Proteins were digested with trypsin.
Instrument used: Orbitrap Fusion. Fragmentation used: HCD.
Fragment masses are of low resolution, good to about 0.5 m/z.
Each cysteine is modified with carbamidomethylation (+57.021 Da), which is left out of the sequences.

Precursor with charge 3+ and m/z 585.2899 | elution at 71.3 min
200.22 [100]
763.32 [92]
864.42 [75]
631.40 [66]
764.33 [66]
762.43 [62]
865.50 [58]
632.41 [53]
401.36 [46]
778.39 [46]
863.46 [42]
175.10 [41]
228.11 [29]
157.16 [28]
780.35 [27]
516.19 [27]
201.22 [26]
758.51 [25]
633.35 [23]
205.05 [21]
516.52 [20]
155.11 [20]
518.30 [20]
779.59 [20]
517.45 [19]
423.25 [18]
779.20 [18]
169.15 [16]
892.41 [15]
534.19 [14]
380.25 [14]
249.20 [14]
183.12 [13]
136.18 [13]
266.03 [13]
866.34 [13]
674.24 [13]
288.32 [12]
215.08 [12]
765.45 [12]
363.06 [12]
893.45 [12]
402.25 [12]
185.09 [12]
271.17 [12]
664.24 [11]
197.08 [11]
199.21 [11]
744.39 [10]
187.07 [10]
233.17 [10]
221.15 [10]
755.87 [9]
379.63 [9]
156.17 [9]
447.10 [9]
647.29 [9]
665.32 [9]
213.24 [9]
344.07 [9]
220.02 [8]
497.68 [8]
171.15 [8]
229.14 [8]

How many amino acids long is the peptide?
It contains 15 residues.

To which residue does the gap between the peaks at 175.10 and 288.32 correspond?
Between the peaks lies a gap of 113.22, matching leucine or isoleucine (L/I), for which the residue mass is 113.08.

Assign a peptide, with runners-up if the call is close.
NIQHNGNITMDDIIR
Chance of being right: 0.99
Other possibilities: none close

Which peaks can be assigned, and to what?
157.16 → y1-H2O
175.10 → y1
200.22 → a2
228.11 → b2
271.17 → y2-NH3
288.32 → y2
401.36 → y3
402.25 → y3 iso1
631.40 → y5
647.29 → b6-NH3
744.39 → y6-H2O
762.43 → y6
778.39 → b7
779.20 → b7 iso1
863.46 → y7